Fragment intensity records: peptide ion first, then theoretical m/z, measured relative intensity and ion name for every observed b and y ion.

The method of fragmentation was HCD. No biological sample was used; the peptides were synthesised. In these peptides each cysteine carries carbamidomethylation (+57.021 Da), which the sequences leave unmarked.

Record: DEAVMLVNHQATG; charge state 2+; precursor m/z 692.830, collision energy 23
    177.09 | 39 (y2)
    245.08 | 57 (b2)
    316.11 | 100 (b3)
    415.18 | 67 (b4)
    505.24 | 8 (b9++)
    513.24 | 10 (y5)
    535.28 | 12 (y10++)
    546.22 | 19 (b5)
    569.27 | 11 (b10++)
    604.79 | 32 (b11++)
    627.28 | 31 (y6)
    655.31 | 54 (b12++)
    659.31 | 27 (b6)
    726.35 | 28 (y7)
    839.44 | 51 (y8)
    970.48 | 63 (y9)
    1069.55 | 13 (y10)
    1140.58 | 9 (y11)
    1208.57 | 32 (b11)

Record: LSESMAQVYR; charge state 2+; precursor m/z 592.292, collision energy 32
    175.12 | 18 (y1)
    201.12 | 38 (b2)
    330.17 | 3 (b3)
    338.18 | 23 (y2)
    384.20 | 2 (y6++)
    417.20 | 5 (b4)
    427.71 | 1 (y7++)
    437.25 | 21 (y3)
    535.75 | 1 (y9++)
    565.31 | 37 (y4)
    636.35 | 84 (y5)
    767.39 | 45 (y6)
    854.42 | 100 (y7)
    983.46 | 69 (y8)
    1070.49 | 69 (y9)

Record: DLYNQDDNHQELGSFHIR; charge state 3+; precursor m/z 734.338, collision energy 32
    175.12 | 31 (y1)
    229.12 | 60 (b2)
    288.20 | 12 (y2)
    330.18 | 2 (y5++)
    358.70 | 5 (y6++)
    392.18 | 11 (b3)
    415.24 | 5 (y7++)
    425.26 | 16 (y3)
    506.22 | 4 (b4)
    543.79 | 2 (y9++)
    572.33 | 10 (y4)
    612.32 | 20 (y10++)
    634.28 | 5 (b5)
    659.36 | 16 (y5)
    669.34 | 23 (y11++)
    716.38 | 76 (y6)
    726.85 | 20 (y12++)
    784.37 | 45 (y13++)
    829.47 | 43 (y7)
    848.40 | 21 (y14++)
    888.88 | 11 (b15++)
    905.42 | 100 (y15++)
    958.51 | 37 (y8)
    986.95 | 68 (y16++)
    1086.57 | 35 (y9)
    1223.63 | 10 (y10)
    1337.67 | 7 (y11)
    1452.70 | 2 (y12)
    1567.72 | 3 (y13)

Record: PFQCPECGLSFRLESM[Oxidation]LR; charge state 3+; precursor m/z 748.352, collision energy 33
    175.12 | 36 (y1)
    245.13 | 57 (b2)
    288.20 | 6 (y2)
    373.19 | 45 (b3)
    522.27 | 7 (y4)
    533.22 | 14 (b4)
    577.80 | 4 (y9++)
    651.31 | 2 (y5)
    662.86 | 11 (y11++)
    742.87 | 13 (y12++)
    807.39 | 9 (y13++)
    855.92 | 100 (y14++)
    935.93 | 41 (y15++)
    999.96 | 33 (y16++)
    1073.50 | 19 (y17++)

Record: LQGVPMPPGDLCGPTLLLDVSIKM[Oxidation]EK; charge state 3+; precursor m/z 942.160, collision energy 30
    147.11 | 2 (y1)
    242.15 | 42 (b2)
    276.16 | 1 (y2)
    299.17 | 62 (b3)
    398.24 | 17 (b4)
    423.19 | 6 (y3)
    539.79 | 2 (y9++)
    551.29 | 8 (y4)
    626.33 | 7 (b6)
    664.37 | 1 (y5)
    751.40 | 9 (y6)
    850.47 | 7 (y7)
    965.50 | 9 (y8)
    1051.55 | 10 (y19++)
    1078.58 | 7 (y9)
    1100.07 | 100 (y20++)
    1165.59 | 2 (y21++)
    1191.67 | 4 (y10)
    1214.12 | 23 (y22++)
    1502.85 | 1 (y13)
    1559.87 | 1 (y14)

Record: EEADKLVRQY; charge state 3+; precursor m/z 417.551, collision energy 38
    182.08 | 8 (y1)
    259.09 | 2 (b2)
    310.14 | 6 (y2)
    403.75 | 7 (y6++)
    461.26 | 4 (y7++)
    466.24 | 51 (y3)
    496.78 | 3 (y8++)
    565.31 | 100 (y4)
    678.39 | 88 (y5)
    806.49 | 13 (y6)
    921.52 | 5 (y7)

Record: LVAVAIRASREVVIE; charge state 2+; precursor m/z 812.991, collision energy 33
    148.06 | 53 (y1)
    213.16 | 71 (b2)
    261.14 | 44 (y2)
    284.20 | 78 (b3)
    454.30 | 13 (b5)
    519.33 | 20 (b10++)
    583.85 | 37 (b11++)
    633.39 | 32 (b12++)
    682.92 | 100 (b13++)
    706.91 | 19 (y13++)
    739.46 | 97 (b14++)
    902.49 | 24 (y8)